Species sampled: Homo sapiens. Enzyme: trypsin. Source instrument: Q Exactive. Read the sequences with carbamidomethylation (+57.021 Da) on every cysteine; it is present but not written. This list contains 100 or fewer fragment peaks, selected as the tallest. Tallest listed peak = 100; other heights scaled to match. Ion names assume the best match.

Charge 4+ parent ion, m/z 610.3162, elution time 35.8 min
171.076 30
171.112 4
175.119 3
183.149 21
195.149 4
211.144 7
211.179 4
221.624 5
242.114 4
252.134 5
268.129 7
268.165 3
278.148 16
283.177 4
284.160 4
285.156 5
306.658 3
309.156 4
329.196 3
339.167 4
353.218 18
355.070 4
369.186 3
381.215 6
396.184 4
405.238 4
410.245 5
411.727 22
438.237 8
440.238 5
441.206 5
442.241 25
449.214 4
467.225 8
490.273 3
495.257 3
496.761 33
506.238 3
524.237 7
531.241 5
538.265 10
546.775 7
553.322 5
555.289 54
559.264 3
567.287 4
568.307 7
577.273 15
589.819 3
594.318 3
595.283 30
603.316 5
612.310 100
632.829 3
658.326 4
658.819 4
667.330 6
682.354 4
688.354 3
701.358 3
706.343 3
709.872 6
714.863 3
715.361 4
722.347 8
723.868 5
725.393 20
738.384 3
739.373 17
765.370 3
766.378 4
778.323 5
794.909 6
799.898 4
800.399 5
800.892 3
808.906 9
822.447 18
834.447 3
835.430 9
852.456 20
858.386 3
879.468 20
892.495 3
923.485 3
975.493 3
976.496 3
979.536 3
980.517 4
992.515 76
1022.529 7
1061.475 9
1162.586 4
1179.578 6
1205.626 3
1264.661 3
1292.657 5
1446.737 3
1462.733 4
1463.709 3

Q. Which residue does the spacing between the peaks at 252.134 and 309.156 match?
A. Difference 57.022, in line with glycine (G) (residue mass 57.021).

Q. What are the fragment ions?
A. 175.119 y1 | 329.196 y3 | 442.241 y4 | 221.624 y4^2+ | 555.289 y5 | 278.148 y5^2+ | 612.310 y6 | 306.658 y6^2+ | 725.393 y7 | 822.447 y8 | 411.727 y8^2+ | 879.468 y9 | 440.238 y9^2+ | 992.515 y10 | 496.761 y10^2+ | 252.134 b3 | 309.156 b4 | 396.184 b5 | 467.225 b6 | 595.283 b8 | 1162.586 b14 | 667.330 b16^2+ | 1446.737 b17 | 723.868 b17^2+ | 808.906 b19^2+ | 538.265 y5-NH3 | 975.493 y10-NH3 | 449.214 b6-H2O | 506.238 b7-H2O | 577.273 b8-H2O | 658.326 b16-H2O^2+ | 658.819 b16-NH3^2+ | 714.863 b17-H2O^2+ | 715.361 b17-NH3^2+ | 799.898 b19-H2O^2+ | 567.287 a8 | 171.076 P(+15.99)G internal | 171.112 GL internal | 183.149 PI-CO internal | 211.144 PI internal | 242.114 PGS internal | 268.129 P(+15.99)GP internal | 268.165 GPI internal | 283.177 PGK internal | 284.160 GLP(+15.99) internal | 285.156 GLN internal | 339.167 PPGS internal | 381.215 LP(+15.99)GP internal | 438.237 P(+15.99)GPIG internal | 441.206 PGSAGA internal | 568.307 PGKDGL internal | 800.399 b19-H2O^2+ iso1 | 976.496 y10-NH3 iso1

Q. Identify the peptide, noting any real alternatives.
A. {"GPPGSAGAPGKDGLNGLP(+15.99)GPIGP(+15.99)P(+15.99)GPR": "85%"}

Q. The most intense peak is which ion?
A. It is y6 at m/z 612.310: the last 6 residues (GPPGPR), charge 1+.

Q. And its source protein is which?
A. Collagen alpha-1(I) chain (COL1A1, P02452), residues 1142 to 1168.

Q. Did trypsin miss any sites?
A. The missed-cleavage count is 1, with no cut after K11.

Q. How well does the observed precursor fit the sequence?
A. Using the theoretical m/z of 610.3160, one obtains an error of +0.3 ppm.